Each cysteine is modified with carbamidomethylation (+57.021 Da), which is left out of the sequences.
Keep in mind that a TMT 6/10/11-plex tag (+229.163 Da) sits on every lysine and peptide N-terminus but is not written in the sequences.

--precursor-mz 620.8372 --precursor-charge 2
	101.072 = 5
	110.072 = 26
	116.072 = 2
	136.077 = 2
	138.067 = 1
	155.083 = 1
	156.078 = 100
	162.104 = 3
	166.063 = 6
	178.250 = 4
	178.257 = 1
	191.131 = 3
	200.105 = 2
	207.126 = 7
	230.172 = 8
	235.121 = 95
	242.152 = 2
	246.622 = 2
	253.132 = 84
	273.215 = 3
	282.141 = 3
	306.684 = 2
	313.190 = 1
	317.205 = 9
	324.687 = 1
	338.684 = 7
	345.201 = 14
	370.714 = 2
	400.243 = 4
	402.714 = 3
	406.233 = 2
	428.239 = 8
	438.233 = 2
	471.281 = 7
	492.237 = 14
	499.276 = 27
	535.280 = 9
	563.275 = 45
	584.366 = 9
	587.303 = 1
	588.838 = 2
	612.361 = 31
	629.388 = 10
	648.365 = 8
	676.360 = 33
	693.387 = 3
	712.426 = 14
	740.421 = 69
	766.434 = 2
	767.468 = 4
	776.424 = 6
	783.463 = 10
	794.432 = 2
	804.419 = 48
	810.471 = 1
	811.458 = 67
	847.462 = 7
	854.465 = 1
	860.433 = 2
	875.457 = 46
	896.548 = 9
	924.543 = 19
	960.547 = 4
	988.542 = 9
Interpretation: DM[Oxidation]ALQALPH (99%)
Mods: oxidation on M2; Elemental formula: C51[13C]4H90N13[15N]O16S; Calculated mass: 1239.6484 Da; Error: +9.2 ppm; Explained intensity: 85%; Cleavages seen: 8 of 8; From protein: Threonine synthase (Dhaf_3053, B8G015); Species: Desulfitobacterium hafniense; Measured neutral mass: 1239.660 Da; Peptide ends: one end was not made by the enzyme; Order taken from the database: none
Matched peaks:
  156.078 y1
  253.132 y2
  345.201 b1
  492.237 b2
  563.275 b3
  676.360 b4
  804.419 b5
  875.457 b6
  988.542 b7
  138.067 y1-H2O
  235.121 y2-H2O
  428.239 b2-CH4SO
  499.276 b3-CH4SO
  612.361 b4-CH4SO
  740.421 b5-CH4SO
  811.458 b6-CH4SO
  924.543 b7-CH4SO
  317.205 a1
  535.280 a3
  648.365 a4
  776.424 a5
  847.462 a6
  960.547 a7
  588.838 p-CH4SO(2+)
  200.105 internal QA
  242.152 internal LQ
  313.190 internal ALQ
  101.072 immonium Q
  110.072 immonium H
  230.172 tag ion

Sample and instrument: Species: Desulfitobacterium hafniense DCB-2. Conditions of this sample: strain: DCB-2; material: cells; extract: OFF-Gel peptide fraction; fraction: 04. Digestion of the proteins employed trypsin. Instrument: Orbitrap Fusion Lumos; fragmentation: HCD.